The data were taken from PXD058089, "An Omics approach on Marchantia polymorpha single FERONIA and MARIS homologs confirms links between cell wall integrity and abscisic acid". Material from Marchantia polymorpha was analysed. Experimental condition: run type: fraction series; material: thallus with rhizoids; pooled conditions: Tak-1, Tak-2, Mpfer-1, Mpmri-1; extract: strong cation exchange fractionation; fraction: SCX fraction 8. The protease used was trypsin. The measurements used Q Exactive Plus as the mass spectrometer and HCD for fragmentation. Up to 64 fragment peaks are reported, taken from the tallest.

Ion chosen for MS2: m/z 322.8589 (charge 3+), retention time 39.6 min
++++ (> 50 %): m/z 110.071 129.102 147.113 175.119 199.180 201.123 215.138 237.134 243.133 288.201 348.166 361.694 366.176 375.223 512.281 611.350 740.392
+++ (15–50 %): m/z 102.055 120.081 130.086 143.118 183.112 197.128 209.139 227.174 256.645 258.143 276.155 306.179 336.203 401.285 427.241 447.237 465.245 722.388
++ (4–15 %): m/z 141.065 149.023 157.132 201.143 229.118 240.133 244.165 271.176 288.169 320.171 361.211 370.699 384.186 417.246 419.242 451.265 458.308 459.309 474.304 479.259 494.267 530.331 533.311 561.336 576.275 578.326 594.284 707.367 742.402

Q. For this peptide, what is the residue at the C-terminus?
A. K, that is, lysine.

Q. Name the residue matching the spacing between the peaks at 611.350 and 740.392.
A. A residue mass of 129.043, that of glutamate (E), matches the observed gap of 129.042.

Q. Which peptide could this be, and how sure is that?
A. LLEVHVEK
P(correct): 99%

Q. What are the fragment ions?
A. 215.138 is internal LE-CO, 199.180 is a2, 361.694 is y6-H2O²⁺, 611.350 is y5, 110.071 is immonium H, 147.113 is y1, 237.134 is internal VH, 512.281 is y4, 129.102 is y1-H2O, 375.223 is y3, 243.133 is internal LE, 740.392 is y6, 201.123 is internal EV-CO, 348.166 is internal EVH-H2O, 366.176 is internal EVH, 256.645 is y4²⁺, 130.086 is y1-NH3, 427.241 is y7²⁺, 465.245 is internal EVHV, 276.155 is y2, 336.203 is internal VHV, 102.055 is immonium E, 258.143 is y2-H2O, 209.139 is internal VH-CO, 306.179 is y5²⁺, 227.174 is b2, 722.388 is y6-H2O, 370.699 is y6²⁺, 479.259 is internal LEVH, 494.267 is y4-H2O, 229.118 is internal EV

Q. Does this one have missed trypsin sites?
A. None present.